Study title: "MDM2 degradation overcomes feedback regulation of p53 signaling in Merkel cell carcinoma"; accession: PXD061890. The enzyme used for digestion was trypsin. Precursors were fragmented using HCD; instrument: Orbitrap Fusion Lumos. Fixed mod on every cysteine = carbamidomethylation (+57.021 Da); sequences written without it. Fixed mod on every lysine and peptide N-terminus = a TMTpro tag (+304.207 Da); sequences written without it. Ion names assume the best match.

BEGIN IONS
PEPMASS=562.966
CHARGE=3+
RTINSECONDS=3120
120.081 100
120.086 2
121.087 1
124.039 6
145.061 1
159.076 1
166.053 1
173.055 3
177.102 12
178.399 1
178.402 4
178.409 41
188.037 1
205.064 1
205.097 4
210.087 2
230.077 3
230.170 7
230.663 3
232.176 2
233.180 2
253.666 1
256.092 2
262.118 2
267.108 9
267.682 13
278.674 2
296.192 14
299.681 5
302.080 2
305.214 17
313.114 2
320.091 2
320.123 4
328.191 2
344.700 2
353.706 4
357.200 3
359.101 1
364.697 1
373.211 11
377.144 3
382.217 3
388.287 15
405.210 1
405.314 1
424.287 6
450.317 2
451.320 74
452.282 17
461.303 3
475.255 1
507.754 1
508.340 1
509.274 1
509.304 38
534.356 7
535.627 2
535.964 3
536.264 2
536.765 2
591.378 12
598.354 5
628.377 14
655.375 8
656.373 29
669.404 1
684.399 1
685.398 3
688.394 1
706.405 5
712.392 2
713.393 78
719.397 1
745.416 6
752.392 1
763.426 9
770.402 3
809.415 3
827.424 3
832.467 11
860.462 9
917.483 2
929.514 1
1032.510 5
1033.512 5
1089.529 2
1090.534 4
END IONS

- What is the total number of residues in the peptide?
  It has 10 residues.

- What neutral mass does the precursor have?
  Computed: 1685.876 Da. Method: (m/z − 1.00728) × 3.

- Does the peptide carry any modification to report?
  Yes, it has deamidation on N7 and oxidation on M9.

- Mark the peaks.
  120.081: Imm-F; 713.393: b4; 451.320: y1; 509.304: b2; 656.373: b3; 452.282: b1; 305.214: intact tag; 296.192: y3-64^2; 628.377: a3; 267.682: y2-64^2; 591.378: y3-64; 177.102: int GF-28; 832.467: a5; 860.462: b5; 763.426: y5-64; 655.375: y3; 534.356: y2-64; 424.287: a1; 1033.512: b7 iso1; 706.405: y4-64; 1032.510: b7; 598.354: y2; 299.681: y2^2; 205.097: int GF; 320.123: int FGN[+0.9840]; 827.424: y5; 230.077: int GN[+0.9840]G; 173.055: int GN[+0.9840]; 377.144: int GFGN[+0.9840]; 770.402: y4; 685.398: a4; 917.483: b6; 320.091: int N[+0.9840]GM[+15.9949]; 328.191: y3^2; 1089.529: b8; 262.118: int GFG; 145.061: int GN[+0.9840]-28; 205.064: int GM[+15.9949]; 752.392: y4-18

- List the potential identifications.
  FGFGFGN[+0.9840]GM[+15.9949]K
ID confidence: near certain, 99%
Runners-up: none

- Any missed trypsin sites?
  Missed sites: 0.

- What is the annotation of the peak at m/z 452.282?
  m/z 452.282: b1, the first residue (F), charge 1+.

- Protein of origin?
  A-kinase anchor protein 8-like (AKAP8L, Q9ULX6), residues 248 to 257.